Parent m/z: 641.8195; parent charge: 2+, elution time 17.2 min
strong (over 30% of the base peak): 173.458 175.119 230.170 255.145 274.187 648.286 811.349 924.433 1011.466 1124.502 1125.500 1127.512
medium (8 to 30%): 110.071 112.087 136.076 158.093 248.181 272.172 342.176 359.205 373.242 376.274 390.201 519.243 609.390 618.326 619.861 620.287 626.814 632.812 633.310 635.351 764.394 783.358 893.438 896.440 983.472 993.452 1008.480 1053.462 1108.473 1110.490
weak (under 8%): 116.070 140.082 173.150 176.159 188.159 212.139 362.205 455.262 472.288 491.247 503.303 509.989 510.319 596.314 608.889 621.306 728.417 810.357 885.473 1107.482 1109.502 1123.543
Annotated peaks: y1 +R (175.119) | y2 +P (272.172) | y3 +S (359.205) | y4 +L (472.288) | y5 +Y (635.351) | y6 +E (764.394) | y7 +E (893.438) | b1 +(+229.16)-C(+57.02) (390.201) | b2 +E (519.243) | b3 +E (648.286) | b4 +Y (811.349) | b5 +L (924.433) | b6 +S (1011.466) | y1-NH3 (158.093) | y2-NH3 (255.145) | y3-NH3 (342.176) | y4-NH3 (455.262) | y5-NH3 (618.326) | b6-H2O (993.452) | a1 (362.205) | a2 (491.247) | a3 (620.287) | a4 (783.358) | a5 (896.440) | a6 (983.472) | prec-H2O 2+ (632.812) | prec-NH3 2+ (633.310) | Imm-R-NH3 (112.087) | Imm-Y (136.076) | cleaved tag (230.170)
Top candidate: (+229.16)-C(+57.02)EEYLSPR - 99%
Calculated mass: 1281.6226 Da | Precursor error: +1.4 ppm | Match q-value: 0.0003 | Protein's organism: Homo sapiens | Precursor neutral mass: 1281.624 Da | Stretches of unproven order: none

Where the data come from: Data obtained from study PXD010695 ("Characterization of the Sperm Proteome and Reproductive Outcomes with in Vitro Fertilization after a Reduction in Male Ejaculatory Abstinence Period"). The biological source of the sample is Homo sapiens. Experimental condition: material: sperm from semen; clinical group: normal. Protease for the digest: trypsin. Note that the data were acquired on Orbitrap Fusion with HCD fragmentation.